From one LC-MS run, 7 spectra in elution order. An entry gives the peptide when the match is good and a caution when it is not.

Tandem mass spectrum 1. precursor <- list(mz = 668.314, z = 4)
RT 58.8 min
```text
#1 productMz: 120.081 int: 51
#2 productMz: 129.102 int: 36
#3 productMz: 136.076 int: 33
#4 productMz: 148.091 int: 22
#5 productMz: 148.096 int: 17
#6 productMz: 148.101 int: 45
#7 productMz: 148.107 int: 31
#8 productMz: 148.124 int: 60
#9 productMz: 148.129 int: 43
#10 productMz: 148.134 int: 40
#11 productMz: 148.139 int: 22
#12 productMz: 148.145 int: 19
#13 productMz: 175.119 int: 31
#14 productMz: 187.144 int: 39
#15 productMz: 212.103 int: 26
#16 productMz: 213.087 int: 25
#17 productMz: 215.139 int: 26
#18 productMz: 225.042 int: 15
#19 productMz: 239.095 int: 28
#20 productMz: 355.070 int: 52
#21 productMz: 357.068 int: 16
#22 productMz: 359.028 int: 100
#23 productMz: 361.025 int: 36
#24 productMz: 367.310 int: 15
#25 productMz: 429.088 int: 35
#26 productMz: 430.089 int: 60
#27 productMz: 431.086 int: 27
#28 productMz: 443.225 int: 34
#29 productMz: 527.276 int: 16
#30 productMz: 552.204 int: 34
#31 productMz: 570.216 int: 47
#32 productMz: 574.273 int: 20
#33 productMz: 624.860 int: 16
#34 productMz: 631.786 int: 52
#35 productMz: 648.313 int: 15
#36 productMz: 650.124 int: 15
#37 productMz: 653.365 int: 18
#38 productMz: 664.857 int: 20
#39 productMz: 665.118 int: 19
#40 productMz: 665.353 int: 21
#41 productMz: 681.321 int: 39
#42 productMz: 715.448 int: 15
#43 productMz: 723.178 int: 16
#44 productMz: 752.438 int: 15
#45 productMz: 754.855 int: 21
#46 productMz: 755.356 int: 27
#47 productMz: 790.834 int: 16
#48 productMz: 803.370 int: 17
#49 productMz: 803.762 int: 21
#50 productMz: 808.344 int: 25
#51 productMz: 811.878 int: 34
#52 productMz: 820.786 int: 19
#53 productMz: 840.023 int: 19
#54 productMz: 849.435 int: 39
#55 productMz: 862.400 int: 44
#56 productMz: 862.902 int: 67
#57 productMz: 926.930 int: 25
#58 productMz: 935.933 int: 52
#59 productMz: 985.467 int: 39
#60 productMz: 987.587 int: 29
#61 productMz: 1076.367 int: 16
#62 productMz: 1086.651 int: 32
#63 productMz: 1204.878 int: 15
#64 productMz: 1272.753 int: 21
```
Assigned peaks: y14²⁺ M+1 = 862.902, y10²⁺ = 631.786, y15²⁺ = 935.933, imm. F = 120.081, b6-H2O = 570.216, y14²⁺ = 862.400, y16²⁺ = 985.467, y11²⁺ = 681.321, y13²⁺ = 811.878, y7²⁺ = 443.225, y1 = 175.119, y12²⁺ M+1 = 755.356, y15-H2O²⁺ = 926.930, y12²⁺ = 754.855, y9²⁺ = 574.273, y13-NH3²⁺ = 803.370
Best hit: EAGDNTIVFTNFVDFDSSWGHRR
Reliability: 90%
Share of listed intensity explained: 31%
Residues whose order the peaks leave open: E1-I7, F15-D16, S17-R22

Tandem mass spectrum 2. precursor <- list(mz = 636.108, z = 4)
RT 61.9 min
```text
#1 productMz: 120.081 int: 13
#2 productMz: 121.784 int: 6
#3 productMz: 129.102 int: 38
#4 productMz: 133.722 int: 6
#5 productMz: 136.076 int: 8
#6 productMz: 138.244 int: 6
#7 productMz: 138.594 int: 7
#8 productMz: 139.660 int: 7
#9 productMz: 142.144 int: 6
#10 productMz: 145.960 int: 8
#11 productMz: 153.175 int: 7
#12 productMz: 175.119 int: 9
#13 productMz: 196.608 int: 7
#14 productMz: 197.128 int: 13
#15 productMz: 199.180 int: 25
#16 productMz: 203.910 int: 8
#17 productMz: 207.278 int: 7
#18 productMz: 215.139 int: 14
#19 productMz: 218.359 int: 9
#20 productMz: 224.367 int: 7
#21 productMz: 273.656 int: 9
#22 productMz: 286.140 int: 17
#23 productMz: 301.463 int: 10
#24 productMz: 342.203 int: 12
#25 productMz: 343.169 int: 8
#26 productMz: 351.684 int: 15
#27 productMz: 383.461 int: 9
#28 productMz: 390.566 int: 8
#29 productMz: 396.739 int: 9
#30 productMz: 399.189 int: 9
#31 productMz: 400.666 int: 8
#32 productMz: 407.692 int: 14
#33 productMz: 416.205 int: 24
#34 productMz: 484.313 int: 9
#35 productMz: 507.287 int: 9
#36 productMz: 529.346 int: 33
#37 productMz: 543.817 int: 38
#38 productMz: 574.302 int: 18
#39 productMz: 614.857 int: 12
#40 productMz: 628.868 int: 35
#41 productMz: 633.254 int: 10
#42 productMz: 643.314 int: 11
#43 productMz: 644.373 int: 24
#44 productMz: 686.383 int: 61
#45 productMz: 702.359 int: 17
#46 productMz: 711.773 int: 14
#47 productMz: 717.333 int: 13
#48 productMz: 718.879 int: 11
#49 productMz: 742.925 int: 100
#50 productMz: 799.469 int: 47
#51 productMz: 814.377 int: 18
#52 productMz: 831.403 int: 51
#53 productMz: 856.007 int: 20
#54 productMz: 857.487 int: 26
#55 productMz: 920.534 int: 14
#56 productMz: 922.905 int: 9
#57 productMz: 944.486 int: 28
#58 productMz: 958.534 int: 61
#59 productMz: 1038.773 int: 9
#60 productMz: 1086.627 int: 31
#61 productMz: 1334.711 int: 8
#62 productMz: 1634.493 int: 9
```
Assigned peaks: y13²⁺ = 742.925, y8 = 958.534, y12²⁺ = 686.383, b7 = 831.403, y14²⁺ = 799.469, y9²⁺ = 543.817, y11²⁺ = 628.868, y4 = 529.346, y9 = 1086.627, b8 = 944.486, y7 = 857.487, b7²⁺ = 416.205, y5 = 644.373, y15²⁺ = 856.007, b7-NH3 = 814.377, b5 = 574.302, b6 = 702.359, internal-IDG = 286.140, b6²⁺ = 351.684, b7-NH3²⁺ = 407.692, y16²⁺ = 920.534, internal-IID = 342.203, y1 = 175.119, b6-NH3²⁺ = 343.169
Best hit: M[Oxidation]KNALQELIIDGIKTNVDLQIR
Reliability: 99%
Share of listed intensity explained: 65%
Residues whose order the peaks leave open: M1-L5, G12-I13, N16-V17, L19-I21

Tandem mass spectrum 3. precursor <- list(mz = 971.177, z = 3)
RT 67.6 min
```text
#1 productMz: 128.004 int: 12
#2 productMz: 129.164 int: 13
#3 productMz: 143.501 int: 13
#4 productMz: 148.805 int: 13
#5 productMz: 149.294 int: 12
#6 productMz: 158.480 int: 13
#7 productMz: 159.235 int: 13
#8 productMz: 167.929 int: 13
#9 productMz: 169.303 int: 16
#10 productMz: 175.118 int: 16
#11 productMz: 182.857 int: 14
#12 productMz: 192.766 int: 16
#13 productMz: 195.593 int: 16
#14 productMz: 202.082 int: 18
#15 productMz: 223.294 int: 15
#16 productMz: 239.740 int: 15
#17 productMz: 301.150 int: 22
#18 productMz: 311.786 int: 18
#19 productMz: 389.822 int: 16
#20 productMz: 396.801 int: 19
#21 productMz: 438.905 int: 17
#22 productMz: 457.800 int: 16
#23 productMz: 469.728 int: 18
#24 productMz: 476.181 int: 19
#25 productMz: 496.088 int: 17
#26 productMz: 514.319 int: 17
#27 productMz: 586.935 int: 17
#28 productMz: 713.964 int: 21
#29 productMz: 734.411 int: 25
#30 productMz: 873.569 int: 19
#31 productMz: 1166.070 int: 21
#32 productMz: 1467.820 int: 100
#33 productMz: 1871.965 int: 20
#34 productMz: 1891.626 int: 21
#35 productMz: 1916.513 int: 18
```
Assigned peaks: y13 = 1467.820, y13²⁺ = 734.411, b3 = 301.150, internal-VC[Carbamidomethyl]DT = 476.181, b2 = 202.082, y1 = 175.118
Best hit: NSVIDEVVVC[Carbamidomethyl]DTIPLSDEIKSLPNVR
Reliability: 60%

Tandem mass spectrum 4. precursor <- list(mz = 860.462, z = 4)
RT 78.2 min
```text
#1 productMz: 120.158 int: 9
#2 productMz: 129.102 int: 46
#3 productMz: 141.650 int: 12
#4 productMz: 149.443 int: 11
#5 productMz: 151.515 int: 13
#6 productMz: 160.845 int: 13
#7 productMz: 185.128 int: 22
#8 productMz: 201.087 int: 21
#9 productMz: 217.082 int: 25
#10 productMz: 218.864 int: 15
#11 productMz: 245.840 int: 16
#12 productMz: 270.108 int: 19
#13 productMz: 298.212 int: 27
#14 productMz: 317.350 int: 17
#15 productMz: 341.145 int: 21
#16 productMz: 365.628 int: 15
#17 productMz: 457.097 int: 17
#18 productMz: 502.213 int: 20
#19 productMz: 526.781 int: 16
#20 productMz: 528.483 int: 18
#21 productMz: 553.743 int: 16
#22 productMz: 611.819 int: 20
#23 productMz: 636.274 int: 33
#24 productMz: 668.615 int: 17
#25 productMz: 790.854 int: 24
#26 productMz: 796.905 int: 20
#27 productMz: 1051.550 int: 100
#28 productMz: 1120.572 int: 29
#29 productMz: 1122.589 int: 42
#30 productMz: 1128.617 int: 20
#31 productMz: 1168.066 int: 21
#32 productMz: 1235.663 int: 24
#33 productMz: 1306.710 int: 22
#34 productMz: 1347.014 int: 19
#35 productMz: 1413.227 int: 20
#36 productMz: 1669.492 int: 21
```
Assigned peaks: y10 = 1051.550, y1-H2O = 129.102, y11 = 1122.589, internal-PETNGH = 636.274, b11 = 1120.572, internal-ILA = 298.212, y12 = 1235.663, y13 = 1306.710, b4 = 341.145, b3 = 270.108
Best hit: DGPAQGRPLIDTAIDASEVILALAPETNGHVAVK
Reliability: 60%

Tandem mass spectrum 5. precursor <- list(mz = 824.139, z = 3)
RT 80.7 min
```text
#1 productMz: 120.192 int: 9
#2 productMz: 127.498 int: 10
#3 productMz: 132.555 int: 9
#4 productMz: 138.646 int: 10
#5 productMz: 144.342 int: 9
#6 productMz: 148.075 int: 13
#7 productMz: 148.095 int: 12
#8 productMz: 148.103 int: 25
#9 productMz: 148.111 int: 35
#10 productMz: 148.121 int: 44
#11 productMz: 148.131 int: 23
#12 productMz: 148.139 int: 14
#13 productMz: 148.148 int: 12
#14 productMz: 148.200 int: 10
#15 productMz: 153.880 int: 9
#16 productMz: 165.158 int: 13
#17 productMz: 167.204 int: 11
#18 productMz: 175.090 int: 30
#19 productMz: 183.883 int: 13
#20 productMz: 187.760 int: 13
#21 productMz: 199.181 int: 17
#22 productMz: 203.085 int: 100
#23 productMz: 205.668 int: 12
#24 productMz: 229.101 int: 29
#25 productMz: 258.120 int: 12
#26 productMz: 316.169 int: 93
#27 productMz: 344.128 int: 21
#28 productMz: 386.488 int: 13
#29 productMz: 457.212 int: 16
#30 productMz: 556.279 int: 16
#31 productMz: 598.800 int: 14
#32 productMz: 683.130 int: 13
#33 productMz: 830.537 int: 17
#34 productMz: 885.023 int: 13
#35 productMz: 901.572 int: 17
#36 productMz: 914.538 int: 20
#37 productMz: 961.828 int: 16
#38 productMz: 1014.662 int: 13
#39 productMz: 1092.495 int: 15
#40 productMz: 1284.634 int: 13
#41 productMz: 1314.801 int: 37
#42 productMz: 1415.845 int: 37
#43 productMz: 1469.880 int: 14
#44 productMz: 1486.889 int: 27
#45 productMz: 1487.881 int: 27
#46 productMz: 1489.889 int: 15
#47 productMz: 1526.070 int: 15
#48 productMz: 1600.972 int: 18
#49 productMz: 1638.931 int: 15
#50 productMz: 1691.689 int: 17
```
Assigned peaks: b2 = 203.085, b3 = 316.169, y13 = 1314.801, y14 = 1415.845, a2 = 175.090, y15 M+1 = 1487.881, y15 = 1486.889, internal-DPM = 344.128, y18²⁺ = 914.538, y8 = 901.572, y7 = 830.537, internal-DPML = 457.212, y9 = 1014.662
Best hit: MALIVDPMLATGGSVIATIDLLKK
Reliability: 90%
Share of listed intensity explained: 44%
Residues whose order the peaks leave open: M1-A2, I4-D6, P7-L9, G12-V15, T18-K24

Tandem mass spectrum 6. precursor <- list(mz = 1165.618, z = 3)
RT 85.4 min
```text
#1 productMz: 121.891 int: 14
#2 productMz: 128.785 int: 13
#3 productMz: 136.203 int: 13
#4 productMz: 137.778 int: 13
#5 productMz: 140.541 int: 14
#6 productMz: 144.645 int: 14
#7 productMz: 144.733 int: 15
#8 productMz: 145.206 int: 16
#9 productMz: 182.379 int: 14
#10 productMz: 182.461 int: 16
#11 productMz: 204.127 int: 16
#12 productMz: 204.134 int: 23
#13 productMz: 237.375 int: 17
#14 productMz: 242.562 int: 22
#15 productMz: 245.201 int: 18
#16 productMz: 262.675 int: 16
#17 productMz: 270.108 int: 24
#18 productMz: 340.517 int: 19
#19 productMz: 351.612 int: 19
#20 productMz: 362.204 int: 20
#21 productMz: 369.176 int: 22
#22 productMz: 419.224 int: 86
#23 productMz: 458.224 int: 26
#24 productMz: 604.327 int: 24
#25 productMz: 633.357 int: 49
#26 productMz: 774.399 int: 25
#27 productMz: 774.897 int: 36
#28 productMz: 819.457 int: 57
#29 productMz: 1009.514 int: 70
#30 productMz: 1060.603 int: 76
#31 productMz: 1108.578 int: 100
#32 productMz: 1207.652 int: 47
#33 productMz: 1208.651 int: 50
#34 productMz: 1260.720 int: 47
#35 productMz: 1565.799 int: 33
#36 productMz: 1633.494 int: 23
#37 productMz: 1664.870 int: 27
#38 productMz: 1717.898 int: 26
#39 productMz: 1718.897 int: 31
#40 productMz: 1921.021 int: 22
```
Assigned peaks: b11 = 1108.578, y5 = 419.224, y11 = 1060.603, b10 = 1009.514, y9 = 819.457, b12 M+1 = 1208.651, y7 = 633.357, y13 = 1260.720, b12 = 1207.652, b16-H2O²⁺ M+1 = 774.897, b16 = 1565.799, y17 M+1 = 1718.897, b17 = 1664.870, y17 = 1717.898, b16-H2O²⁺ = 774.399, b12²⁺ = 604.327, y2 = 204.134, y4 = 362.204
Best hit: GIMLDHATGIVVGETAVIENDVSILQSVTLGGTGK
Reliability: 90%
Share of listed intensity explained: 68%
Residues whose order the peaks leave open: G1-I10, G13-A16, E19-V22, S23-I24, L25-Q26, S27-V28, T29-L30, G32-T33, G34-K35

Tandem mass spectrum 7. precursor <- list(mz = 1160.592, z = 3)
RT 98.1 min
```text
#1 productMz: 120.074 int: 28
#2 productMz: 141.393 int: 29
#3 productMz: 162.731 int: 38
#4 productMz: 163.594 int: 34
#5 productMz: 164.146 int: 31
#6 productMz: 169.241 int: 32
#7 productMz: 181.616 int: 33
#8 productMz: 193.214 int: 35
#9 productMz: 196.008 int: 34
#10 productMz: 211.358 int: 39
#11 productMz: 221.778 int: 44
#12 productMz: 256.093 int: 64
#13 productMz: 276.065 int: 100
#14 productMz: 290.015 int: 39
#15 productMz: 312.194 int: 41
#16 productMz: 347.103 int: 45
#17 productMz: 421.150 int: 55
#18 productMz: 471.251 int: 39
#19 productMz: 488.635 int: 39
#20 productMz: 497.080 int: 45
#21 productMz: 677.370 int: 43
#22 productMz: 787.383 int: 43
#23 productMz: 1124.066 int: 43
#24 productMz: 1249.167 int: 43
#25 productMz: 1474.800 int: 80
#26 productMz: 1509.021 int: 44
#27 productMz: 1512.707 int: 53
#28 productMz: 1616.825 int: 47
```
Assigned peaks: b2 = 276.065, y28²⁺ = 1474.800, b3 = 347.103
Best hit: DC[Carbamidomethyl]AGQPELIFIATGSEVELAVAAYEKLTAEGVK
Reliability: 60%

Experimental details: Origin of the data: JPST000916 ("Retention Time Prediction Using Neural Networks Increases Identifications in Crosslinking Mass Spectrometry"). Organism: Escherichia coli. Sample details: material: Fanconi anaemia monoubiquitin ligase complex; extract: SCX fractionation; fraction: SCX 25 to 28. Proteins were proteolysed with trypsin. Instrument of acquisition: Q Exactive.